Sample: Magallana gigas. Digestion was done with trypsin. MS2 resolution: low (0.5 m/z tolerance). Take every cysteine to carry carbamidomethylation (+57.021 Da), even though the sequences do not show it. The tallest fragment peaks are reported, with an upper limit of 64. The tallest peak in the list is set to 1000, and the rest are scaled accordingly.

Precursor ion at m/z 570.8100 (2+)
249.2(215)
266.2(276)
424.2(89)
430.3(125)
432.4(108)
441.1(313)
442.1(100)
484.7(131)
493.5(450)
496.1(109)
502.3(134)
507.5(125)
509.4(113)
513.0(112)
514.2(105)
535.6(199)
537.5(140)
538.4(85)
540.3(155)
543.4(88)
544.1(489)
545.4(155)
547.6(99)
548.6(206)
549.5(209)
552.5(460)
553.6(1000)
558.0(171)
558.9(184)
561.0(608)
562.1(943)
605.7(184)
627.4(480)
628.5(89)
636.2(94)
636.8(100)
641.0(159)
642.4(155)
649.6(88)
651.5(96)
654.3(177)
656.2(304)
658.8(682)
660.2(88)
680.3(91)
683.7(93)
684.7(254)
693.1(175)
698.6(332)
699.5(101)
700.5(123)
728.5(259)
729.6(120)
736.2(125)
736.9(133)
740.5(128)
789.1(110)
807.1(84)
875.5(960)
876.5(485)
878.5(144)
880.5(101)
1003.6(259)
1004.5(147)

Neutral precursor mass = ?
Take the m/z, subtract 1.00728, multiply what remains by 2, and you get 1139.605 Da.

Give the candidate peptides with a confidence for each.
HQFTPELIR (prob. 0.99)

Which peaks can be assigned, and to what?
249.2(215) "b2-NH3"
266.2(276) "b2"
424.2(89) "?"
430.3(125) "?"
432.4(108) "?"
441.1(313) "?"
442.1(100) "?"
484.7(131) "?"
493.5(450) "?"
496.1(109) "?"
502.3(134) "?"
507.5(125) "?"
509.4(113) "?"
513.0(112) "?"
514.2(105) "b4"
535.6(199) "?"
537.5(140) "?"
538.4(85) "?"
540.3(155) "?"
543.4(88) "?"
544.1(489) "?"
545.4(155) "?"
547.6(99) "?"
548.6(206) "?"
549.5(209) "?"
552.5(460) "?"
553.6(1000) "?"
558.0(171) "?"
558.9(184) "?"
561.0(608) "?"
562.1(943) "prec-H2O^2+"
605.7(184) "?"
627.4(480) "y5"
628.5(89) "y5 13C"
636.2(94) "?"
636.8(100) "?"
641.0(159) "?"
642.4(155) "?"
649.6(88) "?"
651.5(96) "?"
654.3(177) "?"
656.2(304) "?"
658.8(682) "?"
660.2(88) "?"
680.3(91) "?"
683.7(93) "?"
684.7(254) "?"
693.1(175) "?"
698.6(332) "?"
699.5(101) "?"
700.5(123) "?"
728.5(259) "y6"
729.6(120) "y6 13C"
736.2(125) "?"
736.9(133) "?"
740.5(128) "?"
789.1(110) "?"
807.1(84) "?"
875.5(960) "y7"
876.5(485) "y7 13C"
878.5(144) "?"
880.5(101) "?"
1003.6(259) "y8"
1004.5(147) "y8 13C"

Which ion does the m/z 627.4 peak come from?
m/z 627.4 is y5: the last 5 residues (PELIR), charge 1+.

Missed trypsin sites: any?
Zero.

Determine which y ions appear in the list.
y5, y6, y7 and y8.